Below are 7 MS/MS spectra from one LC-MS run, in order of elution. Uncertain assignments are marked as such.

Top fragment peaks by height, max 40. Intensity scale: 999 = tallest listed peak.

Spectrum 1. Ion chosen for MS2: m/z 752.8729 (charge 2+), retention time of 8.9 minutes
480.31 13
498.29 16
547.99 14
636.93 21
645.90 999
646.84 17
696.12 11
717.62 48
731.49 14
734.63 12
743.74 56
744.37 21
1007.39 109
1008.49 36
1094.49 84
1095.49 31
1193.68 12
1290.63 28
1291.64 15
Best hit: LTPVSPE(me)SSSTEEK
Posterior probability: 0.10
Close rivals: LTPVSPESSSTEE(me)K (prob. 0.10); LTPVSPESSSTE(me)EK (prob. 0.10); none of these (prob. 0.70)
Same sequence; the site is what is uncertain.
Peak annotations under the best match: 1007.39 -> y9, 1094.49 -> y10, 1290.63 -> y12, 645.90 -> y12++, 498.29 -> b5, 636.93 -> y12-H2O++, 480.31 -> b5-H2O, 743.74 -> prec-H2O++, 1008.49 -> y9 iso1, 1095.49 -> y10 iso1, 1291.64 -> y12 iso1

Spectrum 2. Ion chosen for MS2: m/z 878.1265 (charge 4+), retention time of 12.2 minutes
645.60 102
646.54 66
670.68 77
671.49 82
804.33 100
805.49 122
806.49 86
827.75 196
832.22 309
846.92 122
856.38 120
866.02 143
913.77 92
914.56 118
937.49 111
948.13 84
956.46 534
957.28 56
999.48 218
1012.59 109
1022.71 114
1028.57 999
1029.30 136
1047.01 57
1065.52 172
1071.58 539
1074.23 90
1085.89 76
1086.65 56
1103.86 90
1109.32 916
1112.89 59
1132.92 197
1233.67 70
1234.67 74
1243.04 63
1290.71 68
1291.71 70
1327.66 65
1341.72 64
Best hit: not identified

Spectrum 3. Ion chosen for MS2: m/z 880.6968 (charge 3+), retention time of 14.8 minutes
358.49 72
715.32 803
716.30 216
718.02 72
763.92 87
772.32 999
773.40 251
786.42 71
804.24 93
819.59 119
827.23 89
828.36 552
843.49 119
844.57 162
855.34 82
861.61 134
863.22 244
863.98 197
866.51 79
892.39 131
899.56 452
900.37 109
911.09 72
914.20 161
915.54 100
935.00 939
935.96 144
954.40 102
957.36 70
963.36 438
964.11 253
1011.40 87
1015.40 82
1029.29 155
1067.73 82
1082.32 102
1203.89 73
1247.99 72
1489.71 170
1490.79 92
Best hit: FSFC(pam)C(cam)SPEPEAEAEAAAGPGPC(cam)ER
Posterior probability: 0.35
Close rivals: none of these (prob. 0.65)
Peak annotations: 715.32 -> y6, 772.32 -> y7, 843.49 -> y8, 1203.89 -> y22++, 1029.29 -> b8, 763.92 -> b13++, 828.36 -> b14++, 899.56 -> b16++, 935.00 -> b17++, 1011.40 -> b8-H2O, 819.59 -> b14-H2O++, 963.36 -> b18++ or y19++, 773.40 -> y7 iso1

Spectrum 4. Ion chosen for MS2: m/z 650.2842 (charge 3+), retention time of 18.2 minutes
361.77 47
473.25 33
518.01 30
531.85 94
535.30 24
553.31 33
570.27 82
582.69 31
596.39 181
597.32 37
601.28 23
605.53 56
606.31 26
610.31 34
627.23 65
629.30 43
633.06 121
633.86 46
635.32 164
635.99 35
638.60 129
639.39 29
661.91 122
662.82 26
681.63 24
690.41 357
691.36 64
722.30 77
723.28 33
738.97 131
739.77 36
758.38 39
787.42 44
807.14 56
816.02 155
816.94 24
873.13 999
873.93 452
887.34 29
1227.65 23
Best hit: HGHFGWPGWEMGPPGNW
Posterior probability: 0.99
PTMs: none; Molecular formula: C93H113N25O21S; Explained intensity: 64%; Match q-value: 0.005; From protein: Sequestosome-1 (SQSTM1, Q13501)
Peak annotations: 473.25 -> y4, 570.27 -> y5, 627.23 -> y6, 758.38 -> y7, 887.34 -> y8, 1227.65 -> y11, 722.30 -> b6, 361.77 -> b6++, 531.85 -> b9++, 596.39 -> b10++, 661.91 -> b11++, 690.41 -> b12++, 738.97 -> b13++, 787.42 -> b14++, 816.02 -> b15++, 873.13 -> b16++, 553.31 -> y5-NH3, 610.31 -> y6-NH3, 723.28 -> b6 iso1

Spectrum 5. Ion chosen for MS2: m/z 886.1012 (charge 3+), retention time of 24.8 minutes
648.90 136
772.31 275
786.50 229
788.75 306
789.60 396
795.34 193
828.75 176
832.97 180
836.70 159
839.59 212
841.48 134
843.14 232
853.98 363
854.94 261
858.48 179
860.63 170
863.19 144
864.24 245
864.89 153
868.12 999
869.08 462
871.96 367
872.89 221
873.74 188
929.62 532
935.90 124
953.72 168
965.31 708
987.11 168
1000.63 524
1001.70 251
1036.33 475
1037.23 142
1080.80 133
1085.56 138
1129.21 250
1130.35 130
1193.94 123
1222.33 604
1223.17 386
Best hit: NVGESVAAALS(ph)PLGIEVDIDVEHGGK
Posterior probability: 0.80
Close rivals: none of these (prob. 0.20)
Peak annotations: 789.60 -> y15++, 929.62 -> y17++, 965.31 -> y18++, 1000.63 -> y19++, 1036.33 -> y20++, 1085.56 -> y21++, 1129.21 -> y22++, 1193.94 -> y23++, 1222.33 -> y24++, 987.11 -> y20-H3PO4++, 795.34 -> b17-H3PO4++ or b16++

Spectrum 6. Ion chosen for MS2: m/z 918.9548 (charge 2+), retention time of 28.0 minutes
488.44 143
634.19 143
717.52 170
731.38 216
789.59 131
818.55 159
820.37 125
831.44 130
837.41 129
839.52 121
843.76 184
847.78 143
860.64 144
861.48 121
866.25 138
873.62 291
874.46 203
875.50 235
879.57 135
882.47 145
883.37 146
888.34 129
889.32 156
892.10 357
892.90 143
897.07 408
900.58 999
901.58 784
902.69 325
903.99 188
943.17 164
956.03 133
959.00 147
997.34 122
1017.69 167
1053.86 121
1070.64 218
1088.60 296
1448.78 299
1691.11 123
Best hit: (fo)-SQVFSTAADGQTQVEIK
Posterior probability: 0.80
Close rivals: none of these (prob. 0.20)
Peak annotations: 488.44 -> y4, 717.52 -> y6, 1017.69 -> y9, 1088.60 -> y10, 820.37 -> b8, 1448.78 -> b14, 1070.64 -> y10-H2O, 731.38 -> b7-H2O

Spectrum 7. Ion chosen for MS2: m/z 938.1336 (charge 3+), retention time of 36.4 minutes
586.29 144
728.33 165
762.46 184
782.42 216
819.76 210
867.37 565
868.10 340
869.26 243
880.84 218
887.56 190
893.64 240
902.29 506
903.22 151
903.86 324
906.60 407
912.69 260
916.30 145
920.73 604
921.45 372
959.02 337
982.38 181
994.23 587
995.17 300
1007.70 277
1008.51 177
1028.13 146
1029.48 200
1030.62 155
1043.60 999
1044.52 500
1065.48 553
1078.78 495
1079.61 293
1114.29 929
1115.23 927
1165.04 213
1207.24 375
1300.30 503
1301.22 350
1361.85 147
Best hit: NVGESVAAALS(ph)PLGIEVDIDVEHGGKR
Posterior probability: 0.85
Close rivals: none of these (prob. 0.15)
PTMs: phosphorylation on S11; Molecular formula: C117H195N34O44P; Explained intensity: 43%; From protein: Sequestosome-1 (SQSTM1, Q13501)
Peak annotations: 782.42 -> y7, 762.46 -> y14++, 1007.70 -> y18++, 1078.78 -> y20++, 1114.29 -> y21++, 1207.24 -> y23++, 1300.30 -> y25++, 586.29 -> b6, 728.33 -> b8, 912.69 -> b10, 1065.48 -> b21++, 994.23 -> y19-H3PO4++, 1029.48 -> y20-H3PO4++, 1361.85 -> b15-H3PO4, 867.37 -> y16++ or y25+++, 902.29 -> b18++ or y17-H3PO4++

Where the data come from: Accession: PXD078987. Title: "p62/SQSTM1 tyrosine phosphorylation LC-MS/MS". Sample species: Homo sapiens. The study identifies tyrosine phosphorylation sites on p62/SQSTM1 introduced by the kinase Lck. Flag-p62 was co-expressed in HEK293T cells with either wild-type Lck or a kinase-dead Lck mutant (K273R), immunoprecipitated, and gel bands were analysed by LC-MS/MS. Recorded for this sample: strain: HEK293T; material: cells; genotype: Flag-p62 with wild-type Lck overexpression; treatment: pervanadate; time: 24 h transfection, 20 min pervanadate; extract: anti-Flag immunoprecipitate, in-gel tryptic digest. Proteins were proteolysed with trypsin. MS2 spectra: CID, acquired on LTQ Orbitrap Elite. Expect fragment mass errors of up to 0.5 m/z.